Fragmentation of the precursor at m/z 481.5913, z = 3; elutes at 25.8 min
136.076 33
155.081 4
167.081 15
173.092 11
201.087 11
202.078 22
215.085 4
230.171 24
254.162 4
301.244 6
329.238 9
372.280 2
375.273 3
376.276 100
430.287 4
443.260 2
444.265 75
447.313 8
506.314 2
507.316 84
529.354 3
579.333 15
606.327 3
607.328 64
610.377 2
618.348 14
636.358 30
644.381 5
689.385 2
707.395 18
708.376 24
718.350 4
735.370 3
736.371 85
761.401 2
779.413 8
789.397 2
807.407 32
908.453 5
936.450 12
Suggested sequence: (+229.16)-VDYEAEMK(+229.16) - 0.99
Molecular formula: C58[13C]8H105N11[15N]2O20S | Theoretical neutral mass: 1441.7529 Da | Error: -0.5 ppm | Explained intensity: 88% | Bonds covered: 7 of 7 | Precursor neutral mass: 1441.752 Da | Order not shown by the fragments: none
Fragment assignments: Y immonium 136.076 | int EA-CO 173.092 | int EA 201.087 | tag ion 230.171 | y2^2 254.162 | a1 301.244 | b1 329.238 | y1 376.276 | b2 444.265 | y2 507.316 | a3 579.333 | b3 607.328 | y3-H2O 618.348 | y3 636.358 | y4-H2O 689.385 | y4 707.395 | a4 708.376 | b4 736.371 | a5 779.413 | b5-H2O 789.397 | b5 807.407 | a6 908.453 | b6 936.450

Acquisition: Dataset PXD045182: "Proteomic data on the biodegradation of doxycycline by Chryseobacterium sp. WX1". The sample is from Chryseobacterium sp. P567. The sample: strain: WX1; material: cells; time: 24 h; medium: doxycycline degradation medium. The proteins underwent trypsin digestion. MS2 spectra: HCD, acquired on Orbitrap Exploris 480.